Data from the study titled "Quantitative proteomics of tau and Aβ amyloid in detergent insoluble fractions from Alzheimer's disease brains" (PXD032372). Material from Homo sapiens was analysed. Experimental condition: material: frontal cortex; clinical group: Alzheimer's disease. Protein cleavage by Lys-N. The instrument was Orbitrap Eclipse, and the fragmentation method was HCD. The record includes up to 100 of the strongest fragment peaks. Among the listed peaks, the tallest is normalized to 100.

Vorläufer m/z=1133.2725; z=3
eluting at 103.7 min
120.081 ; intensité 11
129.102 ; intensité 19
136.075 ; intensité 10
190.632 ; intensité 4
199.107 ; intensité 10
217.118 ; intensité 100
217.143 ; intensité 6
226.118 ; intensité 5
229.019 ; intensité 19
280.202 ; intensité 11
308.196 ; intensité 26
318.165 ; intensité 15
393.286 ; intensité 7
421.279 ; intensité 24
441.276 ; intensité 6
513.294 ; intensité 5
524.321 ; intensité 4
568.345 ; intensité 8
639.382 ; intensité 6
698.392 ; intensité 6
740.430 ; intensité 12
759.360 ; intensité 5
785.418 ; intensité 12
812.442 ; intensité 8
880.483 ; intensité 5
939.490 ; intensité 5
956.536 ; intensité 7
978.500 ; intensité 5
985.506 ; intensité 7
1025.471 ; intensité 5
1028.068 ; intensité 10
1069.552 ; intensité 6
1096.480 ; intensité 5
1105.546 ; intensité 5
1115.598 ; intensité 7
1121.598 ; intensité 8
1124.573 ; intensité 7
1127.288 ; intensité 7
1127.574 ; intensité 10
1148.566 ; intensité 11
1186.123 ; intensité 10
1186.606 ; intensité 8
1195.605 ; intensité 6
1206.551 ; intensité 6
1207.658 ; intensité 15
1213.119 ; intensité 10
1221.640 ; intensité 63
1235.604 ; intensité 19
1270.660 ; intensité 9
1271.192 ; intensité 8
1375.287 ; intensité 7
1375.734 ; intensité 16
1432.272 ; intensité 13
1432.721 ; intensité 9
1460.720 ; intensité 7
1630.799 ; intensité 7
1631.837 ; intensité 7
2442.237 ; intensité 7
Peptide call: KLAGAWASEAYSPQGLKPVVSTEAPPIIFATPT
ID confidence: 90%
Modified residues: none; Calculated monoisotopic mass: 3396.7969 Da; Error: -0.4 ppm; Explained intensity: 63%; Source protein: Cytochrome c oxidase subunit 7A2-like, mitochondrial (COX7A2L, O14548); Location: 11-43
Interpreted peaks: 217.118 y2 +PT | 318.165 y3 +T | 956.536 y9 | 441.276 b5 | 698.392 b7 +WA | 785.418 b8 +S | 985.506 b10 +EA | 1148.566 b11 +Y | 1235.604 b12 +S | 1460.720 b14 +PQ | 759.360 b15^2 +G | 1630.799 b16 +L | 1121.598 b22^2 | 1186.123 b23^2 +E | 2442.237 b24 +A | 1221.640 b24^2 | 199.107 y2-H2O | 1213.119 b24-NH3^2 | 1432.721 a14 | 1127.288 p-H2O^3 | 1127.574 p-NH3^3 | 226.118 PQ internal | 308.196 PPI internal | 421.279 PPII internal | 568.345 PPIIF internal | 639.382 PPIIFA internal | 120.081 F immonium | 136.075 Y immonium